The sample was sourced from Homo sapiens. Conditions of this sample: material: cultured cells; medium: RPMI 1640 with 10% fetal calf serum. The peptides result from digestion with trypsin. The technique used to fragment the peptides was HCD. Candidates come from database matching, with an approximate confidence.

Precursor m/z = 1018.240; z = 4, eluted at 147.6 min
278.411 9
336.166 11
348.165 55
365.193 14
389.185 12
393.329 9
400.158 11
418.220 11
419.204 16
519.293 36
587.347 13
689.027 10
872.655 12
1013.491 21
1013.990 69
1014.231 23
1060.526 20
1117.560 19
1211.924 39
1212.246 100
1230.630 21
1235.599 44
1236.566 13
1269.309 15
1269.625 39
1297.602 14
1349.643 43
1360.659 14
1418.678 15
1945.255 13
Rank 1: QHVAPVTSVEWHPQDSGVFAASGADHQITQWDLAVER isolated at M+1
Confidence in the match: 0.25
Not ruled out: Q[Deamidated]HVAPVTSVEWHPQDSGVFAASGADHQITQWDLAVER (0.20); QHVAPVTSVEWHPQDSGVFAASGADHQ[Deamidated]ITQWDLAVER (0.05); QHVAPVTSVEWHPQ[Deamidated]DSGVFAASGADHQITQWDLAVER (0.05); none of these (0.45)
Observed mass: 4068.931 Da (M+1 peak)
Peak assignments for the leading candidate:
348.165	b3-NH3
365.193	b3
418.220	b4-H2O
419.204	b4-NH3
587.347	y5
1013.491	precursor-H2O⁴⁺
1117.560	y9
1211.924	y33³⁺
1230.630	y10
1235.599	y34³⁺
1349.643	y25²⁺